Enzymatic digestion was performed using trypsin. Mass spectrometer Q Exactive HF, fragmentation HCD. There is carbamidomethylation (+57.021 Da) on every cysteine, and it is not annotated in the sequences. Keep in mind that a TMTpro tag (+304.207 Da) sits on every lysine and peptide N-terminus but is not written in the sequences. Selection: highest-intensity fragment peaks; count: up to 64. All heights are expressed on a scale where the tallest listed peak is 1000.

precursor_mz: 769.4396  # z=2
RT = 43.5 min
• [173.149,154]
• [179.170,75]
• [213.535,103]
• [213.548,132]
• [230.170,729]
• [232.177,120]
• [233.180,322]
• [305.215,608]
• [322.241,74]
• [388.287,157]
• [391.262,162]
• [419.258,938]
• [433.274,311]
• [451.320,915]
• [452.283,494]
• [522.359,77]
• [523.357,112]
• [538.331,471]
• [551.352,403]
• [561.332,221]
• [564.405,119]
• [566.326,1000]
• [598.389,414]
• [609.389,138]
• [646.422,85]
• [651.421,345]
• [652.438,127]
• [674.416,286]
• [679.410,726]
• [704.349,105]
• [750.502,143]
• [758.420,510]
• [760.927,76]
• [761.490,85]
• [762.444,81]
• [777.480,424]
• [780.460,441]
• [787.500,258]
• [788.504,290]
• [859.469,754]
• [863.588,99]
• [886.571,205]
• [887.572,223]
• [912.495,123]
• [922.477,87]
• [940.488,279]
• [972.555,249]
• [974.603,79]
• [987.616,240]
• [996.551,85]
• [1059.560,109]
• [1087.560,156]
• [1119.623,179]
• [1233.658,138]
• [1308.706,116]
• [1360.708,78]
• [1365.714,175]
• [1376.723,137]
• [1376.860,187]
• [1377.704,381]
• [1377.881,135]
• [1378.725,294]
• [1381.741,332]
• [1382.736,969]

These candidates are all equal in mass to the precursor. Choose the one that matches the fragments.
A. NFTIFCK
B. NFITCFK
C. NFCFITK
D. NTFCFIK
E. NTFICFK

B: NFITCFK.

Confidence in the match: 99%
Assigned peaks: tag ion (305.215), a1 (391.262), b1 (419.258), y1 (451.320), a2 (538.331), b2 (566.326), y2 (598.389), a3 (651.421), b3 (679.410), y3 (758.420), precursor-NH3²⁺ (760.927), b4-H2O (762.444), b4 (780.460), y4 (859.469), a5 (912.495), b5-H2O (922.477), b5 (940.488), y5 (972.555), a6 (1059.560), b6 (1087.560), y6 (1119.623)
Probably mixed in: QQLLVSLK (2+), giving b2 (561.332), y2 (564.405), b3 (674.416), y4 (750.502), b4 (787.500), y5 (863.588), b5 (886.571)